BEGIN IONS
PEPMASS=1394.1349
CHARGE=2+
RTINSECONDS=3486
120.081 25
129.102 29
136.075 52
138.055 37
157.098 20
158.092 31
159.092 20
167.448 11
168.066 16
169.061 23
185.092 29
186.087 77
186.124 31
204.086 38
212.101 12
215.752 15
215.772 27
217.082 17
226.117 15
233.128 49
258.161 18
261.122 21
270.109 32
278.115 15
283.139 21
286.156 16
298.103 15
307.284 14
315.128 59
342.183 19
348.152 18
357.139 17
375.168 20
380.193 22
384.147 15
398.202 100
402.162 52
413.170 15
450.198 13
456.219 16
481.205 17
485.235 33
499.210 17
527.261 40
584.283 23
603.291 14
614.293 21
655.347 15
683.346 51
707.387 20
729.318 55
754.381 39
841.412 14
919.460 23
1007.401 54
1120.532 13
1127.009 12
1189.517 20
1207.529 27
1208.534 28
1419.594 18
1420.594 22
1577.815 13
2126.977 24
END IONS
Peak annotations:
707.387: y6
919.460: y8
186.087: b2
315.128: b3
402.162: b4
499.210: b5
169.061: b2-NH3
298.103: b3-NH3
384.147: b4-H2O
481.205: b5-H2O
158.092: a2
270.109: internal PDG
342.183: internal PPF
348.152: internal SPY
357.139: internal SPDG
398.202: internal PDGK
527.261: internal PPFGGA
584.283: internal PDGKW
683.346: internal PDGKWV
120.081: imm(F)
136.075: imm(Y)
159.092: imm(W)
Possible identities: {"NAESPYPPFGGASDYDLSPDGKWVAF": "60%"}
Measured neutral mass: 2786.255 Da

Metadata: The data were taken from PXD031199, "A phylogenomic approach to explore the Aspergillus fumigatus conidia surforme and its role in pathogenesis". Conditions of this sample: material: conidial surface peptides (trypsin shaving); medium: potato dextrose agar. The proteins had been digested by trypsin. Acquired on Q Exactive HF.